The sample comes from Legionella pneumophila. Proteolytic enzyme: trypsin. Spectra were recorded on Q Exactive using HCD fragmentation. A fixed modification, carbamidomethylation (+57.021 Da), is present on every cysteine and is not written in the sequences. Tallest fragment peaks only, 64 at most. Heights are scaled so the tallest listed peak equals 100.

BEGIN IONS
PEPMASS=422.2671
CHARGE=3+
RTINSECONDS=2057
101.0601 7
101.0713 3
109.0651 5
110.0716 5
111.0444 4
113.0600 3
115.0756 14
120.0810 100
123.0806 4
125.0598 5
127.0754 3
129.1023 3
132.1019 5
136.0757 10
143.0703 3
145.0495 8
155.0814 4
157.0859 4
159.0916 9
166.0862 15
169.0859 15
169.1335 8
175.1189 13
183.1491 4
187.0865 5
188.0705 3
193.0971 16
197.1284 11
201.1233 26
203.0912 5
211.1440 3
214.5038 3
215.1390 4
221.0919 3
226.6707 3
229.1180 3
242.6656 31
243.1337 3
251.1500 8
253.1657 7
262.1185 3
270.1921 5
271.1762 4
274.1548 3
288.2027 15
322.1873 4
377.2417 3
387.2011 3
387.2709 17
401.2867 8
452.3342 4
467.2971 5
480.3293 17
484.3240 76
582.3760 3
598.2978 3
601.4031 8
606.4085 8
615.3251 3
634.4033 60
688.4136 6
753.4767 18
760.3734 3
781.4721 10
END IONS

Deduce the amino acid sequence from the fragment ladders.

For the precursor at m/z 422.2671 in charge state 3+, the neutral mass is 1263.779 Da.

y series, C-terminal residue first, counted from water plus a proton (19.018):
y1 175.1189: +156.1011 = R
y2 288.2027: +113.0838 = L/I
y3 387.2709: +99.0682 = V
y4 484.3240: +97.0531 = P
y6 688.4136: +204.0896 = a gap, perhaps F + G
From: last y ion; to: whole peptide (MH+); difference: 576.37 = a stretch of undetermined residues

We read the b series from the N-terminus, starting from a proton (1.007):
b2 270.1921: +269.1848 = a gap, perhaps L/I + R
b4 480.3293: +210.1372 = a gap, perhaps L/I + P
b6 634.4033: +154.0740 = a gap, perhaps G + P
b7 781.4721: +147.0688 = F

Across the two ladders, b 480.3293 to the complement of y 688.4136: 97.05 = P
Across the two ladders, b 634.4033 to the complement of y 688.4136: 57.02 = G

What the steps support is <269.1848><210.1372>PGFPVLR; they leave the rest open. Mass does not tell L from I, so L stands for either.

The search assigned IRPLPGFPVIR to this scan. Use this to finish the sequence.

Gap 269.1848 -> IR (269.185)
Gap 210.1372 -> PL (210.137)
Calculated mass 1263.782 Da; observed 1263.779 Da.

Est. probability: 99%
Fragment annotation: 120.0810 is Imm-F, 155.0814 is internal-PG, 169.1335 is internal-PV-CO, 175.1189 is y1, 183.1491 is internal-PL-CO, 197.1284 is internal-PV, 211.1440 is internal-PL, 242.6656 is y4++, 253.1657 is b2-NH3, 270.1921 is b2, 271.1762 is y2-NH3, 288.2027 is y2, 387.2709 is y3, 452.3342 is a4, 467.2971 is y4-NH3, 480.3293 is b4, 484.3240 is y4, 606.4085 is a6, 634.4033 is b6, 688.4136 is y6, 753.4767 is a7, 781.4721 is b7